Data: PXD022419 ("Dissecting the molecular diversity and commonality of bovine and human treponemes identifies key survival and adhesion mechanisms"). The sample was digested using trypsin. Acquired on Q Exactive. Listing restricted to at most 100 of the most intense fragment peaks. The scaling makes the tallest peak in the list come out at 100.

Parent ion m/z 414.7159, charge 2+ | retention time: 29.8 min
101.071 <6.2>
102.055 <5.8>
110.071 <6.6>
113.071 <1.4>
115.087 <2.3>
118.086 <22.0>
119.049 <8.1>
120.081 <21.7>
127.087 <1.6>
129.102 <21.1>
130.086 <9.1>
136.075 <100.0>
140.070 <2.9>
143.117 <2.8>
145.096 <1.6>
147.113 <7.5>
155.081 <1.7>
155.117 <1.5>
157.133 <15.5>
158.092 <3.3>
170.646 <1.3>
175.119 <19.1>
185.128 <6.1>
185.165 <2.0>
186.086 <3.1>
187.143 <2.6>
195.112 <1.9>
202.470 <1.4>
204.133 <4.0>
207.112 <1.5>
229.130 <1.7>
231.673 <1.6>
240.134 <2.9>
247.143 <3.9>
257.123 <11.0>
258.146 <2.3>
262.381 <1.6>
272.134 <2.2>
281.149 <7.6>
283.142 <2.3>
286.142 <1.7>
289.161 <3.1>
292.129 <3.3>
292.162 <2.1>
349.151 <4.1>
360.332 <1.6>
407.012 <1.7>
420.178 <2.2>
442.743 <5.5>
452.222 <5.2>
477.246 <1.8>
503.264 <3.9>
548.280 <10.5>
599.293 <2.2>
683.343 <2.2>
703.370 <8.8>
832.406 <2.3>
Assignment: KYQGAYV [95%]
Modified residues: none
Chemical formula: C39H57N9O11
Calculated mass: 827.4178 Da
Mass error: -0.6 ppm
Intensity explained: 44%
Protein: Metallo-beta-lactamase domain-containing protein (HMPREF9195_00817, A0AA87NTR6)
Protein positions: 212-218
Neutral mass: 827.417 Da
Peak assignments: imm. Q 101.071; y1 118.086; imm. Y 136.075; QGA internal 257.123; y2 281.149; GAY internal 292.129; b2 292.162; YQG internal 349.151; b4 477.246; b5 548.280